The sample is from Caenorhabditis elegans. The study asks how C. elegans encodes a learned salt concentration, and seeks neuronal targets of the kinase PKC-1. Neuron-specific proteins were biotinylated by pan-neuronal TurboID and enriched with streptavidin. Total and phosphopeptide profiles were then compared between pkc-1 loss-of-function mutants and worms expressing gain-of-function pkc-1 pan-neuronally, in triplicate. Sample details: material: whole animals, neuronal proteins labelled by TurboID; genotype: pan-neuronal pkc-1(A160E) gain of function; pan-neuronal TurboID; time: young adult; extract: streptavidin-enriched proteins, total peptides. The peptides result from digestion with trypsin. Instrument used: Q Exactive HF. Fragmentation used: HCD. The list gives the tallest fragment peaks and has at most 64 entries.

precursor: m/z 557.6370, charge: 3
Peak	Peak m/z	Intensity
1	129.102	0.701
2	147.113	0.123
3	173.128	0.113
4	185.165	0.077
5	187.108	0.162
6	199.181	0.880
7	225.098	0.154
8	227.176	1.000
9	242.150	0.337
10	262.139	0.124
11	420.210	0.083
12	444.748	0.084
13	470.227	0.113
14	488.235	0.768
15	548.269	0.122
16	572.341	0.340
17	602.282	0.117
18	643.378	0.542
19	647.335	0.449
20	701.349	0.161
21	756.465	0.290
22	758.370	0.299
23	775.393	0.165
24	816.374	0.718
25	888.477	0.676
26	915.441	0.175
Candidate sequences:
1. KTTAAVALVDVNPEDK, 99%
Molecular formula: C72H123N19O26; Calculated mass: 1669.8887 Da; Precursor mass error: +0.3 ppm; Intensity explained: 51%; Protein match: Large ribosomal subunit protein eL8 (rpl-7A, Q966C6); Protein positions: 198-213; Species: Caenorhabditis elegans; Precursor neutral mass: 1669.889 Da
Labelled peaks: 488.235 is y4, 816.374 is y7, 129.102 is y1-H2O, 643.378 is b7, 572.341 is b6, 242.150 is internal AAV, 756.465 is b8, 915.441 is y8, 701.349 is y6, 262.139 is y2, 147.113 is y1, 602.282 is y5, 470.227 is y4-H2O
Probably mixed in: LLLQVQDASK (2+), giving 227.176 is b2, 420.210 is y4, 548.269 is y5, 647.335 is y6, 775.393 is y7, 888.477 is y8